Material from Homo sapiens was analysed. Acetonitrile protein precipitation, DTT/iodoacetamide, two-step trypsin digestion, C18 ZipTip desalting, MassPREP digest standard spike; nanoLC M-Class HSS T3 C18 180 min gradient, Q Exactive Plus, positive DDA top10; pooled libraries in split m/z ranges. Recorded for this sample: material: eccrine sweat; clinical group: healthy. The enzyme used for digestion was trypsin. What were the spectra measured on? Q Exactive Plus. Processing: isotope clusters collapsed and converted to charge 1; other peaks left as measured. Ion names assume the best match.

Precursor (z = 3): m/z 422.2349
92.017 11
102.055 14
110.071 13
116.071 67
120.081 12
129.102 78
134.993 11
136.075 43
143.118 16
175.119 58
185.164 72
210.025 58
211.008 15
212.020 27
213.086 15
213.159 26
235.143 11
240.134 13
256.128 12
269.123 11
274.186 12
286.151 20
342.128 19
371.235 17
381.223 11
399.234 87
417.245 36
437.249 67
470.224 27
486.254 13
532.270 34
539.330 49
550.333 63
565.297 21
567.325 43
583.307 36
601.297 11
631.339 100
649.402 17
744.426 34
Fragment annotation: 116.071 (y1 +P), 286.151 (b2 +Q(deam)R), 399.234 (b3 +L), 567.325 (b5 +PA), 583.307 (y5-H2O), 269.123 (b2-NH3), 381.223 (b3-H2O), 240.134 (b4-NH3++), 102.055 (a1), 371.235 (a3), 539.330 (a5), 342.128 (internal-PDE), 470.224 (internal-PDEK), 486.254 (internal-DEKI)
Likeliest peptide: Q(deam)RLPAPDEKIP
Probability: 0.65